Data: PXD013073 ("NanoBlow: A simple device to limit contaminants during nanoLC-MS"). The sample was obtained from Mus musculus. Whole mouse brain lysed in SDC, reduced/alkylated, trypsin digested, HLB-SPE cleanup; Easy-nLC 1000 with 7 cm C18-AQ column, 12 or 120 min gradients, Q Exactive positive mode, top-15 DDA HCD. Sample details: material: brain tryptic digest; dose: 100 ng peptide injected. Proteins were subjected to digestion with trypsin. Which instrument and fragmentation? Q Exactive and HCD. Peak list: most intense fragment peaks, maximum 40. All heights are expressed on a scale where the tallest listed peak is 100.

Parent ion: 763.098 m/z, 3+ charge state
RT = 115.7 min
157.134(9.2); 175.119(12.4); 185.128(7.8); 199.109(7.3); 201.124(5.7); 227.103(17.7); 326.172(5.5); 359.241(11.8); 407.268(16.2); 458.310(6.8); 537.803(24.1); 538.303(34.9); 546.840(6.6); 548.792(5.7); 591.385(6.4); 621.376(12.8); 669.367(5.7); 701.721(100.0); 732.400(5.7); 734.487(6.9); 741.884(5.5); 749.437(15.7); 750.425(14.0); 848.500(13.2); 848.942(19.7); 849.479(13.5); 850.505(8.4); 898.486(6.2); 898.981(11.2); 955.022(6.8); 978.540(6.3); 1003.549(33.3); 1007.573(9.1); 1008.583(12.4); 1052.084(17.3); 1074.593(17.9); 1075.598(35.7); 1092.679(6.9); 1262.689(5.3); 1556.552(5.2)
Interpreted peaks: 175.119 -> y1 +R | 359.241 -> y3 +AL | 458.310 -> y4 +V | 621.376 -> y5 +Y | 749.437 -> y6 +Q | 848.500 -> y7 +V | 1074.593 -> y9 +PE | 537.803 -> y9++ | 741.884 -> y13++ | 848.942 -> y15++ +TL | 898.486 -> y16++ +V | 955.022 -> y17++ +L | 1003.549 -> y18++ +P | 669.367 -> y18+++ | 1052.084 -> y19++ +P | 701.721 -> y19+++ | 185.128 -> b2 +LA | 591.385 -> b6 | 732.400 -> y6-NH3 | 157.134 -> a2 | 199.109 -> int PE-CO | 201.124 -> int VT | 227.103 -> int PE | 326.172 -> int PEV | 407.268 -> int PPLV | 898.981 -> y16++ isotope
Best match: LAPPLVTLLSGEPEVQYVALR plus a sodium ion in place of a proton (+21.982 Da), site not determined [very likely]
Source protein: AP-2 complex subunit beta (Ap2b1, Q9DBG3)
Protein positions: 284-304
Organism: Mus musculus
Measured neutral mass: 2286.272 Da